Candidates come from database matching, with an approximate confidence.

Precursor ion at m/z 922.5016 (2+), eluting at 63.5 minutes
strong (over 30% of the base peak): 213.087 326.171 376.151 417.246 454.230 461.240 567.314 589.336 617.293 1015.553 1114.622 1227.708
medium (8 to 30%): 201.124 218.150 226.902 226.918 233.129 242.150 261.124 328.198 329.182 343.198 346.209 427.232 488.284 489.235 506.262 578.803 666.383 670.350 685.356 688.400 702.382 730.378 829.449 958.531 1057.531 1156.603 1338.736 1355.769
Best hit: YPN(deam)LQIVGGNVVTAAQAK
Confidence: 60%
Other contenders: YPN(deam)LQVIGGNVVTAAQAK, 15%
Peaks accounted for under the best match:
- 201.124: y(2)-NH3
- 213.087: internal PN(deam)
- 218.150: y(2)
- 233.129: a(2)
- 242.150: internal LQ
- 261.124: b(2)
- 326.171: internal PN(deam)L
- 328.198: y(3)-H2O
- 329.182: y(3)-NH3
- 343.198: internal VTAA
- 346.209: y(3)
- 376.151: b(3)
- 417.246: y(4)
- 454.230: internal PN(deam)LQ
- 461.240: a(4)
- 488.284: y(5)
- 489.235: b(4)
- 567.314: internal PN(deam)LQI
- 589.336: y(6)
- 617.293: b(5)
- 666.383: internal PN(deam)LQIV
- 688.400: y(7)
- 702.382: a(6)
- 730.378: b(6)
- 829.449: b(7)
- 958.531: y(10)
- 1015.553: y(11)
- 1057.531: b(10)
- 1114.622: y(12)
- 1156.603: b(11)
- 1227.708: y(13)
- 1338.736: y(14)-NH3
- 1355.769: y(14)

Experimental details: Protease for the digest: trypsin. Note that the data were acquired on Orbitrap Exploris 480 with HCD fragmentation.